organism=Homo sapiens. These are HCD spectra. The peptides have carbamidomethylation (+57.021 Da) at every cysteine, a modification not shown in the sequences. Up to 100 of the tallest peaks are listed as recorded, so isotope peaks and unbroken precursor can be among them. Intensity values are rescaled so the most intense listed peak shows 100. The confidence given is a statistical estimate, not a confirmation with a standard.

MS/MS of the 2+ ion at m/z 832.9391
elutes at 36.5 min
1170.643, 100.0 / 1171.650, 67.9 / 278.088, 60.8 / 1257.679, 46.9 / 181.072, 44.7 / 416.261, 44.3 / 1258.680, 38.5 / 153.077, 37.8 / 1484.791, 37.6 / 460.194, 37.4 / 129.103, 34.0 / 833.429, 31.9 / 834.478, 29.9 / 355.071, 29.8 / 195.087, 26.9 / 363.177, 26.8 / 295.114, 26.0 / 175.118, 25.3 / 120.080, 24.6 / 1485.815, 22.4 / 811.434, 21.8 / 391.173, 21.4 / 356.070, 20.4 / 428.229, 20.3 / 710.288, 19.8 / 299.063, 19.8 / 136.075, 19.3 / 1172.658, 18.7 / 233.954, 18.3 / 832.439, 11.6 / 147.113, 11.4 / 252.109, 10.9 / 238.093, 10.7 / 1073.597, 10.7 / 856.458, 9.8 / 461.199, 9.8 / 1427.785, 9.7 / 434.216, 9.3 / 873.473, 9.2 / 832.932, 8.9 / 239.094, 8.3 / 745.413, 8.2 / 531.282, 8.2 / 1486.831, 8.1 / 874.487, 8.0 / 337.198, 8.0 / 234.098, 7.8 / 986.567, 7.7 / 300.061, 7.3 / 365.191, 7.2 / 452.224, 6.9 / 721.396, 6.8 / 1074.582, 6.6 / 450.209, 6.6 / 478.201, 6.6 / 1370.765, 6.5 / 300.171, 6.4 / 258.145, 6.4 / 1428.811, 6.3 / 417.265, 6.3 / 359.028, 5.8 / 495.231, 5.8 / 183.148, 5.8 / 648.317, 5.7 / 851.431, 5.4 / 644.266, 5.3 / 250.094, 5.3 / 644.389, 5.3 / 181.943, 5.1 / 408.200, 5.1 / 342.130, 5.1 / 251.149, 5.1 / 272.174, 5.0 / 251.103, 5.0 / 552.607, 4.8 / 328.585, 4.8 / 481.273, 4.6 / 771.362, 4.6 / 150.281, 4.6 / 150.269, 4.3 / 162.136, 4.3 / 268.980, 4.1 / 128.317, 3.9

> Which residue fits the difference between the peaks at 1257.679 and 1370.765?
Spacing 113.086 -> leucine or isoleucine (L/I), residue mass 113.084.

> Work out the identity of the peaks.
175.118 y1; 416.261 y3; 531.282 y4; 745.413 y6; 873.473 y7; 986.567 y8; 1073.597 y9; 1170.643 y10; 1257.679 y11; 1370.765 y12; 1427.785 y13; 1484.791 y14; 181.072 b1; 238.093 b2; 295.114 b3; 408.200 b4; 495.231 b5; 856.458 y7-NH3; 452.224 b9-NH3^2; 153.077 a1; 258.145 int GLS; 417.265 y3 M+1; 1171.650 y10 M+1; 1172.658 y10 M+2; 1258.680 y11 M+1

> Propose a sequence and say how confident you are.
(carb)-HGGLSPSIQTLDQIR (confidence 0.99)

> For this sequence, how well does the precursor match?
The expected m/z is 832.9394, making the error -0.3 ppm.

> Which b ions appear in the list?
b1, b2, b3, b4 and b5.

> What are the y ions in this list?
y1, y3, y4, y6, y7, y8, y9, y10, y11, y12, y13 and y14.

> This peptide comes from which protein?
Serine/threonine-protein phosphatase 4 catalytic subunit (PPP4C, P60510), residues 164 to 178.